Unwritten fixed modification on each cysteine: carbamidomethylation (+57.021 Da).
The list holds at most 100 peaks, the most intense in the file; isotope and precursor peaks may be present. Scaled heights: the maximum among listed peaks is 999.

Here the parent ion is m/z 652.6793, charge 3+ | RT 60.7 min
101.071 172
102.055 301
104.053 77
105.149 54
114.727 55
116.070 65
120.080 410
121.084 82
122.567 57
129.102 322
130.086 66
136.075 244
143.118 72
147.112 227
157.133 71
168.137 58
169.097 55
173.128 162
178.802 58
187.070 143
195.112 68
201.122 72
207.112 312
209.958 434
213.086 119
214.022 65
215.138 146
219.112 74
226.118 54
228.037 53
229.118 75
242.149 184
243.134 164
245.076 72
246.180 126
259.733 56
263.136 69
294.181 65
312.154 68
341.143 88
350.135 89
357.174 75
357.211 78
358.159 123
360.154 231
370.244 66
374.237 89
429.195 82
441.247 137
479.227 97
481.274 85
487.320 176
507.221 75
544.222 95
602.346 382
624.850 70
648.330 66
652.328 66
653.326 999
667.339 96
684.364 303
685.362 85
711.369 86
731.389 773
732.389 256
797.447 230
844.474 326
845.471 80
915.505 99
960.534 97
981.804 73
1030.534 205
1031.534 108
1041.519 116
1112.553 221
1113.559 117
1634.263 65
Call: KQLQGELEDALEDIQVK
Conf.: 0.99
Other contenders: -
PTMs: none; Precursor error: -2.6 ppm; Matched intensity: 58%; Bonds covered: 12 of 16; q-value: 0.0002; Order not shown by the fragments: K1-L3, Q4-E6
Annotated peaks: Q immonium = 101.071, E immonium = 102.055, b2-H2O++ = 120.080, y1-H2O = 129.102, y1-NH3 = 130.086, y1 = 147.112, int GE = 187.070, int DI-CO = 201.122, int EL-CO = 215.138, int DI = 229.118, int QL = 242.149, int EL = 243.134, int ED = 245.076, y2 = 246.180, int DIQ = 357.174, y3-NH3 = 357.211, int LED = 358.159, b3 = 370.244, y3 = 374.237, int GELE = 429.195, b4-NH3 = 481.274, y4 = 487.320, y5 = 602.346, b6-NH3 = 667.339, b6 = 684.364, b6 M+1 = 685.362, y6 = 731.389, y6 M+1 = 732.389, b7 = 797.447, y7 = 844.474, y7 M+1 = 845.471, y8 = 915.505, y9 = 1030.534, y9 M+1 = 1031.534, b9 = 1041.519, b10 = 1112.553, b10 M+1 = 1113.559

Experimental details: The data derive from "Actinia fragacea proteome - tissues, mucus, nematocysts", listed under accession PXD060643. This one is from Actinia fragacea. Sample details: extract: SDT buffer protein extract, trypsin digest. The protein sample was treated with trypsin for digestion. Note that the instrument was Q Exactive HF.